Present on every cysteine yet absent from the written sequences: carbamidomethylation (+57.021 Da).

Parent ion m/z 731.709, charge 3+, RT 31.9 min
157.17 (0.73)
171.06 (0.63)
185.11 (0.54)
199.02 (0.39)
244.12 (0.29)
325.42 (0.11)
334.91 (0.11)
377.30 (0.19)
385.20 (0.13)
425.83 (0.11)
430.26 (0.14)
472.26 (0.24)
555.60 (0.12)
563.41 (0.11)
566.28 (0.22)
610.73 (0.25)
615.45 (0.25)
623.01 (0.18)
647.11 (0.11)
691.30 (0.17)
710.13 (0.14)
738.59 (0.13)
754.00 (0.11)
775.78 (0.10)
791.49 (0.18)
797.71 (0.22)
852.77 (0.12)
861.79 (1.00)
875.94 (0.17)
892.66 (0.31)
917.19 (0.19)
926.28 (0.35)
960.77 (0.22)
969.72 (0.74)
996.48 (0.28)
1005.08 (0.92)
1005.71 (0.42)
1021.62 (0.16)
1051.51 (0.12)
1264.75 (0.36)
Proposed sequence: ALASEGASALDRPISHHMTTK
Conf.: fairly confident
Residues whose order the peaks leave open: A1-L2, G6-A7, A9-R12, P13-K21
Assignments: 157.17 is a2, 185.11 is b2, 472.26 is b5, 754.00 is y13^2, 797.71 is y14^2, 861.79 is y16^2, 917.19 is y17-H2O^2, 926.28 is y17^2, 969.72 is y18^2, 1005.08 is y19^2, 1051.51 is y9

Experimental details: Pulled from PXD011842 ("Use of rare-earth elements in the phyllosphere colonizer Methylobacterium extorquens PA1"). Sample organism: Methylorubrum extorquens PA1. Sample details: strain: PA1; material: bacterial cells. Protease: trypsin. Instrument used: Orbitrap Fusion. Fragmentation used: HCD. Low-resolution MS/MS; allow 0.5 m/z on fragment masses.